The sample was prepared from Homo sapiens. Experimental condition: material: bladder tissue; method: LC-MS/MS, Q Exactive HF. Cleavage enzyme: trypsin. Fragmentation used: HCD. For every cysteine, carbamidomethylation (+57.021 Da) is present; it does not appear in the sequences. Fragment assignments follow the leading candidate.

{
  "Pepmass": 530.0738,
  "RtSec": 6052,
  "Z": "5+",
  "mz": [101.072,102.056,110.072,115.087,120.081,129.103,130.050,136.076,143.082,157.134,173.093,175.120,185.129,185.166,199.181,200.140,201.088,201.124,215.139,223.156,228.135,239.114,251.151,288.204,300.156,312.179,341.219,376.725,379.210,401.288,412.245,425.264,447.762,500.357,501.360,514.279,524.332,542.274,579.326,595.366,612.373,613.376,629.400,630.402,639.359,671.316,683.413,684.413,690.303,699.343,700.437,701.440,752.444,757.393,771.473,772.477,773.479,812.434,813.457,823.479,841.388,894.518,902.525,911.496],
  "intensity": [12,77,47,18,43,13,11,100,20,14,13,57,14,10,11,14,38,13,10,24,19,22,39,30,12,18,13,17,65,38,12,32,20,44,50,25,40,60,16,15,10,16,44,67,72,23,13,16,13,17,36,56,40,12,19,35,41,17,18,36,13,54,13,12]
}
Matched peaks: Imm-Q = 101.072, Imm-E = 102.056, Imm-H = 110.072, internal AA-CO = 115.087, Imm-F = 120.081, Imm-Y = 136.076, internal AA = 143.082, internal LA-CO = 157.134, y1 = 175.120, internal LA = 185.129, a2 = 223.156, b2 = 251.151, internal ALD = 300.156, y2 = 312.179, y6^2+ = 376.725, b4 = 379.210, y7^2+ = 412.245, y3 = 425.264, y8^2+ = 447.762, a5 = 514.279, y4 = 524.332, b5 = 542.274, y5 = 639.359, b6 = 671.316, b12^2+ = 690.303, y6 = 752.444, y7 = 823.479, y8 = 894.518
Best hit: HLAGYEQQDAHEFLIAALDVLHR 0.99
PTMs: none | Molecular formula: C119H180N34O35 | Calculated mass: 2645.3350 Da | Matched intensity: 55% | Bonds covered: 13 of 22 | Protein's organism: Homo sapiens | Measured neutral mass: 2645.333 Da | Residues the ladder does not order: H1-L2, A3-G4, Q7-E12, F13-I15